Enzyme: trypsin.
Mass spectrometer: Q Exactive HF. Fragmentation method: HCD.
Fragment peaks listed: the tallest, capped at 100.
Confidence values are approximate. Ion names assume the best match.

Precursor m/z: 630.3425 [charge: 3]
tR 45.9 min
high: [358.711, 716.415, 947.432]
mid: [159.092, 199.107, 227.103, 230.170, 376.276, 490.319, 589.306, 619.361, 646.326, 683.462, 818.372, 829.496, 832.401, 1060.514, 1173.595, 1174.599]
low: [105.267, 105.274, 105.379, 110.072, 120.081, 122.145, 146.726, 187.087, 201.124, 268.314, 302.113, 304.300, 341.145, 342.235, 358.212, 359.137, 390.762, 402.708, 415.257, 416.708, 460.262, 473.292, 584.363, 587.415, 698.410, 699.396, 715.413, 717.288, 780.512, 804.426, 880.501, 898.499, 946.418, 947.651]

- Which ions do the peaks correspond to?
  b6 = 947.432; y4 = 716.415; y4^2+ = 358.711; y2 = 490.319; b7 = 1060.514; y3 = 619.361; b4 = 646.326; cleaved tag = 230.170; b3 = 589.306; W immonium = 159.092; y1 = 376.276; internal-PE-28 = 199.107; internal-PE = 227.103; b8 13C = 1174.599; b8 = 1173.595; b5 = 832.401; y5 = 829.496; internal-WD = 302.113; y4-17 = 699.396; internal-GWD = 359.137; y4-18 = 698.410; b2 = 460.262; y2-17 = 473.292; y5^2+ = 415.257; internal-PEN = 341.145

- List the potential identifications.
  [+229.1629]-ETEGWDILPENK[+229.1629]
How sure: very strong
Other contenders: none

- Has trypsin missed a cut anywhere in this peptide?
  There are none.

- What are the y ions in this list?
  y1, y2, y3, y4 and y5.

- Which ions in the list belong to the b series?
  b2, b3, b4, b5, b6, b7 and b8.

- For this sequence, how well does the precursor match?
  The calculated m/z comes out at 630.3401, for an error of +3.9 ppm.